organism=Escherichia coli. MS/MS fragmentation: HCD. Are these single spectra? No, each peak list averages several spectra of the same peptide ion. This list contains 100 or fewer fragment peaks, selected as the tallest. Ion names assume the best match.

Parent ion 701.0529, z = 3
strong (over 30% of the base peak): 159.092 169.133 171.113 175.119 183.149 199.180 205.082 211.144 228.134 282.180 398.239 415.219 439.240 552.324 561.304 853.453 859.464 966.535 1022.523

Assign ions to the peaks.
205.082: y2 +AD
415.219: y4 +PL
853.453: y8
966.535: y9 +I
171.113: b2 +LG
398.239: b4 +VQ
561.304: b5 +Y
859.464: b8 +LQG
1022.523: b9 +Y
183.149: int. PL-CO
211.144: int. PL
228.134: int. VQ
282.180: int. PLA
439.240: int. GRPQ

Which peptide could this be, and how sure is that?
1) LGVQYLQGYLIGRPQPLAD, probability 99%